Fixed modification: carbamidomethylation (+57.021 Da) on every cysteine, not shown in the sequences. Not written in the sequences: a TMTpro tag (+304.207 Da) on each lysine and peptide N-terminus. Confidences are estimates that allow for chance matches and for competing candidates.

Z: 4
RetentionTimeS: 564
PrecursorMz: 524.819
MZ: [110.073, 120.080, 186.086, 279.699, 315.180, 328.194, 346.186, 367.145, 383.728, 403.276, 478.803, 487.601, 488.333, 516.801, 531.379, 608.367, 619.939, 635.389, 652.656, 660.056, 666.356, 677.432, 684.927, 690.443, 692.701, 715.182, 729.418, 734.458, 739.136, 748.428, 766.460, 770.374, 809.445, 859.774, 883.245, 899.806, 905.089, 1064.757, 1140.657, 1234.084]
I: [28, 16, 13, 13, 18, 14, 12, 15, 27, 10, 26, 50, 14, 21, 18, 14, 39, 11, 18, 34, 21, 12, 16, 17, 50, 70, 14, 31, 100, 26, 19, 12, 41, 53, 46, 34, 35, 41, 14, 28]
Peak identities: 315.180 -> y5^2, 608.367 -> b3 +VFG, 635.389 -> b7^2, 684.927 -> b8^2 +V, 734.458 -> b9^2 +V, 328.194 -> y3-17, 748.428 -> b5-18, 110.073 -> H immonium, 120.080 -> F immonium
Top hit: VFGASAKVVHFLGR - 90%
Chemical formula: C86[13C]14H160N22[15N]4O22; Monoisotopic mass: 2095.2552 Da; Intensity explained: 16%; Organism: Homo sapiens; Order not shown by the fragments: V1-G3, A4-K7, H10-R14

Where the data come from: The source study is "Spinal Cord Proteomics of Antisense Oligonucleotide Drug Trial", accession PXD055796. The analysed material came from Homo sapiens. Recorded for this sample: run type: fraction series; material: spinal cord tissue; extract: high-pH reversed-phase peptide fraction; fraction: 60. The peptides come from proteins digested with trypsin. The mass spectrometer used was Orbitrap Astral, with HCD as the fragmentation method.